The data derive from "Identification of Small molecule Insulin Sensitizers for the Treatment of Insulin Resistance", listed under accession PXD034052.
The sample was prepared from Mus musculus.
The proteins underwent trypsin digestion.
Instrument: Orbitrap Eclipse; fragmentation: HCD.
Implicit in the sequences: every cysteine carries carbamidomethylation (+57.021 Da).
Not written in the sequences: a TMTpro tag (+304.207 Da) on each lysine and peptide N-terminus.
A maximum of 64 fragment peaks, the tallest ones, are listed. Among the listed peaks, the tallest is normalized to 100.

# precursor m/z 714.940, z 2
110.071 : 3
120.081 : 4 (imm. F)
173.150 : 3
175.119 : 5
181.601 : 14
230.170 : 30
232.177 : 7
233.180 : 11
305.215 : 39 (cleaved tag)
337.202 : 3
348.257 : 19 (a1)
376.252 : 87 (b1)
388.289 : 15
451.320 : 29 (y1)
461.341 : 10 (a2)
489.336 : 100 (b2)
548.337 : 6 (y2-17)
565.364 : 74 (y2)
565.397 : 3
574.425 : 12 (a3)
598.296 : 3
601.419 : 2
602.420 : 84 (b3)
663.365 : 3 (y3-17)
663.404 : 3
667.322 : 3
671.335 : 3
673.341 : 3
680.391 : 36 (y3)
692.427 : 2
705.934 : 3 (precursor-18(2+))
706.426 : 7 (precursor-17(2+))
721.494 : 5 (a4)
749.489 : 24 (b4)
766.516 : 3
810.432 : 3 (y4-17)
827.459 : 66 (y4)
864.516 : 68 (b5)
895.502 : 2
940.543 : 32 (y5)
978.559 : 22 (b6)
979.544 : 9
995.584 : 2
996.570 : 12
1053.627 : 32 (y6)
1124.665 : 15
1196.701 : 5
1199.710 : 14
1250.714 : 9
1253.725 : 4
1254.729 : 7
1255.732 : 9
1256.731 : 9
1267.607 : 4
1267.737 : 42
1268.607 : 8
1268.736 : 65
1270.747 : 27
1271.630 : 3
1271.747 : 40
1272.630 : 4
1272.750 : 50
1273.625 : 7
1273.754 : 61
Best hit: ALIFDNK
Confidence in the match: 99%
Also possible: -
Modifications: only the fixed ones
Molecular formula: C54[13C]14H111N11[15N]4O17
Monoisotopic mass: 1427.8633 Da
Explained intensity: 59%
Cleavages seen: 6 of 6
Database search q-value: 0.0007
Precursor neutral mass: 1427.865 Da
Cleavage: one end was not made by the enzyme
Stretches of unproven order: none